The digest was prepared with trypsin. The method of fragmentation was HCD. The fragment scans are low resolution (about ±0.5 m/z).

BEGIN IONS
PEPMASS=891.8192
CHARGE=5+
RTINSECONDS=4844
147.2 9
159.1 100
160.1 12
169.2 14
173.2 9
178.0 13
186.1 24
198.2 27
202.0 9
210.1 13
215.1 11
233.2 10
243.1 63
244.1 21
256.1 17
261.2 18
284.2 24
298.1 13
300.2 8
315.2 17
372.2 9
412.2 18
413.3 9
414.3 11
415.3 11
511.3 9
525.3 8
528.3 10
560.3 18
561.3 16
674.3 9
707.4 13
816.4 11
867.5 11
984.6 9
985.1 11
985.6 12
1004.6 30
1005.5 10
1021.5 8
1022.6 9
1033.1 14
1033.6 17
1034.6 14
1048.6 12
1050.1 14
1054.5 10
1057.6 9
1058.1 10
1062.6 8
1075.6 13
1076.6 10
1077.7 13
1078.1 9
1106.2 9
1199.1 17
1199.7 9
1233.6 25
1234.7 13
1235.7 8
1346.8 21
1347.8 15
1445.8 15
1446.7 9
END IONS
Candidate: GQWPWQVSINH[Carbamidomethyl]HGTHVC[Carbamidomethyl]GGSLVSNQWVLSAAHC[Carbamidomethyl]FPSDNK [very low, 10%] / GQWPWQVSINHH[Carbamidomethyl]GTHVC[Carbamidomethyl]GGSLVSNQWVLSAAHC[Carbamidomethyl]FPSDNK [very low, 10%] / GQWPWQVSINHHGTH[Carbamidomethyl]VC[Carbamidomethyl]GGSLVSNQWVLSAAHC[Carbamidomethyl]FPSDNK [very low, 10%]
Neutral mass: 4454.060 Da
Assignments (best match): 159.1 -> imm(W) | 243.1 -> y2-H2O | 1004.6 -> y8 | 1233.6 -> y11 | 186.1 -> b2 | 1346.8 -> y12 | 261.2 -> y2 | 560.3 -> y5 | 1347.8 -> y12 isotope | 1445.8 -> y13 | 169.2 -> b2-NH3 | 707.4 -> y6 | 1075.6 -> y9 | 1234.7 -> y11 isotope | 867.5 -> y7 | 1076.6 -> y9 isotope | 1005.5 -> y8 isotope | 147.2 -> y1 | 372.2 -> b3 | 1446.7 -> y13 isotope